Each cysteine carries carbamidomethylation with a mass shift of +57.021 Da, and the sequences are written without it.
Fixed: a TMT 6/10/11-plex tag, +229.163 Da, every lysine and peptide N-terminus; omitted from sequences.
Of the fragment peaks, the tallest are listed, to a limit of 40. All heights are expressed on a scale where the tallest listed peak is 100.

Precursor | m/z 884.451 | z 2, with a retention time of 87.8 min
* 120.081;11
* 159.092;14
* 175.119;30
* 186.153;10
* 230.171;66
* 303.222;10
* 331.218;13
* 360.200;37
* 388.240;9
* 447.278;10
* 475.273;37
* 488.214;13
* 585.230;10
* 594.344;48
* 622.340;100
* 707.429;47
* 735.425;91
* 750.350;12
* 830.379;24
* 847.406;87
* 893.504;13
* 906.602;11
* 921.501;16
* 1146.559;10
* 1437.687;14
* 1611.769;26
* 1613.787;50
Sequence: TGSFLWPGFGENAR
Probability: 0.99
Calculated monoisotopic mass: 1766.8943 Da | Explained intensity: 87% | Bonds covered: 9 of 13 | Protein: phosphoenolpyruvate carboxykinase (GTP) (pck2, Q6P3H6) | Residues: 533-546 | Organism: Danio rerio
Marked peaks:
F immonium 120.081
W immonium 159.092
y1 175.119
intact tag 230.171
a1 303.222
b1 331.218
y3 360.200
b2 388.240
a3 447.278
b3 475.273
internal-PGFGE 488.214
a4 594.344
b4 622.340
a5 707.429
b5 735.425
y7 750.350
y8-NH3 830.379
y8 847.406
a6 893.504
b6 921.501
y10 1146.559
y13 1437.687

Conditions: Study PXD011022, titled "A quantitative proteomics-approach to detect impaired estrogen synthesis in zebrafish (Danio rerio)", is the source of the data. Species sampled: Danio rerio. Sample details: material: liver; time: 21 days exposure. Proteins were cut into peptides with trypsin. For these measurements the instrument was Q Exactive.